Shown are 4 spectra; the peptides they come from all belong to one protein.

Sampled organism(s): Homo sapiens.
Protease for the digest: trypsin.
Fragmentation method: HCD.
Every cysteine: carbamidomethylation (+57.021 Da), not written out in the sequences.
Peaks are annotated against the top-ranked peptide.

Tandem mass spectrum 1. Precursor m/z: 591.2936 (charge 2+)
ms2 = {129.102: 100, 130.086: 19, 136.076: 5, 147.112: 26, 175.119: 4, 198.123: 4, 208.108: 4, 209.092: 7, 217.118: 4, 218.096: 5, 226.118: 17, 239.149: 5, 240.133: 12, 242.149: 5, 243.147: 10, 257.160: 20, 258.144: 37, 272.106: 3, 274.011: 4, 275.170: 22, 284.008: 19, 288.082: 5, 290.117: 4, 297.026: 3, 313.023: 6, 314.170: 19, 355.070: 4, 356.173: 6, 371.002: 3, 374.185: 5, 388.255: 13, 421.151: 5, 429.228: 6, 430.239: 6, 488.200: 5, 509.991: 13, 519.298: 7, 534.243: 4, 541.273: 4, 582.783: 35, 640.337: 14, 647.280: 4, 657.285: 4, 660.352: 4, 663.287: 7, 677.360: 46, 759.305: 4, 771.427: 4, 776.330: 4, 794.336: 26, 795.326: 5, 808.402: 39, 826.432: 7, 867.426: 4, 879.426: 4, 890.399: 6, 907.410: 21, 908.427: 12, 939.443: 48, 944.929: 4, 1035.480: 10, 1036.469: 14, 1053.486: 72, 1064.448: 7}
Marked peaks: 147.112: y1; 275.170: y2; 388.255: y3; 519.298: y4; 677.360: y6; 808.402: y7; 939.443: y8; 1053.486: y9; 243.147: b2; 374.185: b3; 663.287: b6; 794.336: b7; 907.410: b8; 1035.480: b9; 129.102: y1-H2O; 130.086: y1-NH3; 257.160: y2-H2O; 258.144: y2-NH3; 1036.469: y9-NH3; 226.118: b2-NH3; 356.173: b3-H2O; 488.200: b4-NH3; 776.330: b7-H2O; 890.399: b8-NH3; 879.426: a8; 582.783: precursor-NH3(2+); 242.149: internal IQ; 272.106: internal MGT-H2O; 290.117: internal MGT
Rank 1: KNMMGTMIQK, 0.99

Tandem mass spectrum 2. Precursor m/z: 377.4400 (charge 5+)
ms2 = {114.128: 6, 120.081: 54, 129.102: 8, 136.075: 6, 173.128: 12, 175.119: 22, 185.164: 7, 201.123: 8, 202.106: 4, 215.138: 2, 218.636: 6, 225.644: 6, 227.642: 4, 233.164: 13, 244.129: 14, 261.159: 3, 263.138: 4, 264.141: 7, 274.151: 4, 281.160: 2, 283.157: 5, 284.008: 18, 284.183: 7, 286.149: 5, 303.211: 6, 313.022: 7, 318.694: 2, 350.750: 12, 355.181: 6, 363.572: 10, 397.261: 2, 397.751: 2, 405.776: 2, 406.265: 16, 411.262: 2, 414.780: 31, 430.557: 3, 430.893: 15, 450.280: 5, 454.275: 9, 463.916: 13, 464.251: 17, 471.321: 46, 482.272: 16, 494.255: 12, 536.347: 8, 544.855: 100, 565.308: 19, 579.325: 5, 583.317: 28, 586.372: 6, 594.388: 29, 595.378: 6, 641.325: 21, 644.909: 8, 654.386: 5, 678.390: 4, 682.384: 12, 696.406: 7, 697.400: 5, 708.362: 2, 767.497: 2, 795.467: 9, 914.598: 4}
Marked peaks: 175.119: y1; 303.211: y2; 350.750: y5(2+); 414.780: y6(2+); 471.321: y7(2+); 544.855: y8(2+); 363.572: y8(3+); 594.388: y9(2+); 644.909: y10(2+); 696.406: b6; 795.467: b7; 406.265: y6-NH3(2+); 536.347: y8-NH3(2+); 678.390: b6-H2O; 215.138: a2; 173.128: internal VT-CO; 201.123: internal VT; 233.164: internal FL-CO; 261.159: internal FL; 286.149: internal ER; 454.275: internal RPVT; 482.272: internal ERPV; 120.081: imm F
Rank 1: IERPVTVFLQLKRKR, 0.99

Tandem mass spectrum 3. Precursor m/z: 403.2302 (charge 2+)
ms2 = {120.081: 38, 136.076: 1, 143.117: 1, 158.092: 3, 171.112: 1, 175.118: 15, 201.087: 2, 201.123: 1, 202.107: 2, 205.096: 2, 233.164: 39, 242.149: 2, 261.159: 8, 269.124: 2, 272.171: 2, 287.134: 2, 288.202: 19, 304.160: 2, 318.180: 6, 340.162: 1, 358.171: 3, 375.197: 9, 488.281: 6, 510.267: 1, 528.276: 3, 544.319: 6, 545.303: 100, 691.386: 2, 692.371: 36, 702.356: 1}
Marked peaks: 175.118: y1; 304.160: y2; 375.197: y3; 488.281: y4; 545.303: y5; 692.371: y6; 261.159: b2; 318.180: b3; 158.092: y1-NH3; 287.134: y2-NH3; 358.171: y3-NH3; 528.276: y5-NH3; 233.164: a2; 143.117: internal GL-CO; 171.112: internal GL; 201.087: internal AQ[Deamidated]; 205.096: internal FG; 242.149: internal GLA; 120.081: imm F
Rank 1: LFGLAQ[Deamidated]R, 0.99

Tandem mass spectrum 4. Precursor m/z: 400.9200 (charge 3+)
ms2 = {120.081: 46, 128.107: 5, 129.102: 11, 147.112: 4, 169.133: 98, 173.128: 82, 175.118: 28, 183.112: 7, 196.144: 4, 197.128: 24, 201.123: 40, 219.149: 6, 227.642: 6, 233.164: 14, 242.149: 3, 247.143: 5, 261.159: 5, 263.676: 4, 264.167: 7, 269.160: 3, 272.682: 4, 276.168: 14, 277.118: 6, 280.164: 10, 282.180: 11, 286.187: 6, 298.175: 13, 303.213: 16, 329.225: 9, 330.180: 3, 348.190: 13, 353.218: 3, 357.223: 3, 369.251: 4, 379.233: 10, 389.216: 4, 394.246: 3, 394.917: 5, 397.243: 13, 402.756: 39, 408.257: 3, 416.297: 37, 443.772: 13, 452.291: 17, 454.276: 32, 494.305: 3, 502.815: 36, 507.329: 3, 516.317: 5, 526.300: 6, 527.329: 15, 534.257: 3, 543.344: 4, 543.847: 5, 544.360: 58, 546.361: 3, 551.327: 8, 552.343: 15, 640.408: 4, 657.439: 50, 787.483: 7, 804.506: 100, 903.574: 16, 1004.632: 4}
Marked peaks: 175.118: y1; 303.213: y2; 416.297: y3; 544.360: y4; 272.682: y4(2+); 657.439: y5; 329.225: y5(2+); 804.506: y6; 402.756: y6(2+); 903.574: y7; 452.291: y7(2+); 502.815: y8(2+); 552.343: y9(2+); 197.128: b2; 298.175: b3; 397.243: b4; 286.187: y2-NH3; 527.329: y4-NH3; 264.167: y4-NH3(2+); 640.408: y5-NH3; 787.483: y6-NH3; 394.246: y6-NH3(2+); 494.305: y8-NH3(2+); 543.344: y9-H2O(2+); 280.164: b3-H2O; 379.233: b4-H2O; 526.300: b5-H2O; 169.133: a2; 369.251: a4; 394.917: precursor-H2O(3+); 173.128: internal VT-CO; 183.112: internal VT-H2O; 201.123: internal VT; 219.149: internal VF-CO; 233.164: internal FL-CO; 242.149: internal LQ; 247.143: internal VF; 261.159: internal FL; 330.180: internal TVF-H2O; 348.190: internal TVF; 389.216: internal FLQ; 120.081: imm F; 543.847: y9-H2O(2+) 13C
Rank 1: PVTVFLQLKR, 0.99

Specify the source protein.
Nuclear factor NF-kappa-B p100 subunit (NFKB2, Q00653).

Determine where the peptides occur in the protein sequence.
KNMMGTMIQK (144-153), IERPVTVFLQLKRKR (299-313), PVTVFLQLKR (302-311), LFGLAQR (450-456).

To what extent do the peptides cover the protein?
The peptides include 32 of the 900 residues of the protein (4%).